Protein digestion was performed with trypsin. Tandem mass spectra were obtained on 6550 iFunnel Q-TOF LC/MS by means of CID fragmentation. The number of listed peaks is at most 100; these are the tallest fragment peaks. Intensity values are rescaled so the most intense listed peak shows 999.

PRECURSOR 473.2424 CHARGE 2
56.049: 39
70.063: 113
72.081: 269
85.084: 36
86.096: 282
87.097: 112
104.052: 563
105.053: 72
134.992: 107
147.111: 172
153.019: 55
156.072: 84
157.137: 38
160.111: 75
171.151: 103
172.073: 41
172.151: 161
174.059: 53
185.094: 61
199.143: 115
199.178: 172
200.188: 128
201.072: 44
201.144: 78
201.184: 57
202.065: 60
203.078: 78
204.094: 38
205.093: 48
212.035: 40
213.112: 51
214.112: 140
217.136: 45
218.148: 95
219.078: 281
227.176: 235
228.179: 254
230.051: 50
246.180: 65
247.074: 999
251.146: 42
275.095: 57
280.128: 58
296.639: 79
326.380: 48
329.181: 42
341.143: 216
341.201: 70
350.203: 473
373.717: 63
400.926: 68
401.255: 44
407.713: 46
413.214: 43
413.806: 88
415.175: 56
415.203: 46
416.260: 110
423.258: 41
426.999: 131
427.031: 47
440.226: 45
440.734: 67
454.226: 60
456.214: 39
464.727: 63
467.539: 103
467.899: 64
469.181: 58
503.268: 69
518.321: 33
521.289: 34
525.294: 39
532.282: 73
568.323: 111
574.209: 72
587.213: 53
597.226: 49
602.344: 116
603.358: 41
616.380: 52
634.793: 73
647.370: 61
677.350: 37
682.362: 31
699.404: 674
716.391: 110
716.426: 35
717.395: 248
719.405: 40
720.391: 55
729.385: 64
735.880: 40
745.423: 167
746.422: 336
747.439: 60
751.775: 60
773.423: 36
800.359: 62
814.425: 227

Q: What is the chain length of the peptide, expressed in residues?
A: Its length is 8 residues.

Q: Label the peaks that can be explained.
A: y1 at 147.11, y2 at 246.18, y5 at 602.34, y6 at 699.40, y6^2 at 350.20, y7 at 814.43, y7^2 at 407.71, b2 at 247.07, b5 at 587.21, y6-NH3 at 682.36, y6-H2O^2 at 341.20, a2 at 219.08, precursor-NH3^2 at 464.73, internal-PNE at 341.14, internal-PNEL at 454.23, immonium P at 70.06, immonium V at 72.08, immonium L/I at 86.10, immonium M at 104.05

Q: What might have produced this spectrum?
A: MDPNELVK [almost certain]

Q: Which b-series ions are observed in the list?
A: b2 and b5.

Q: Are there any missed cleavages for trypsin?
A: There are none.